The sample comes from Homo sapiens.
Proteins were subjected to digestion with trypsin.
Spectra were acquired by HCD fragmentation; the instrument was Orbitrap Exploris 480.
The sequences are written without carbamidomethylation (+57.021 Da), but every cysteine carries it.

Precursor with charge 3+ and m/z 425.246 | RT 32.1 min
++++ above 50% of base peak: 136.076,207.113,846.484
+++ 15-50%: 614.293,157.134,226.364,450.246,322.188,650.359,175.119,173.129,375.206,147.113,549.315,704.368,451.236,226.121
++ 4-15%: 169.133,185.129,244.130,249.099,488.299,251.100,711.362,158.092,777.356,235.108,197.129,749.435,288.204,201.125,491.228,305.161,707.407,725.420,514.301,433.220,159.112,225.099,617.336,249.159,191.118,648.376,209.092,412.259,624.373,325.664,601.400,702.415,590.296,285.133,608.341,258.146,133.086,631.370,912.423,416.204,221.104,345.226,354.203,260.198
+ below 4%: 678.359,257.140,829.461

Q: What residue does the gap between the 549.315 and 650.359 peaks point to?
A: For a gap of 101.044, the match is threonine (T), with residue mass 101.048.

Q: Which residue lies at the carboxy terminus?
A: That is arginine (R).

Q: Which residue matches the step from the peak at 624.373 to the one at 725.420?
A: The gap is 101.047, which matches threonine (T), residue mass 101.048.

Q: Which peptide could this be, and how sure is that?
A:
1. ALDKPVTVQFR [0.99]

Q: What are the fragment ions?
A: 157.134 -> a2 | 158.092 -> y1-NH3 | 175.119 -> y1 | 185.129 -> b2 | 305.161 -> y2-NH3 | 322.188 -> y2 | 375.206 -> internal VQF | 433.220 -> y3-NH3 | 450.246 -> y3 | 549.315 -> y4 | 624.373 -> b6 | 650.359 -> y5 | 707.407 -> b7-H2O | 725.420 -> b7 | 749.435 -> y6 | 829.461 -> y7-NH3 | 846.484 -> y7

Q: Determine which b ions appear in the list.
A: b2, b6 and b7.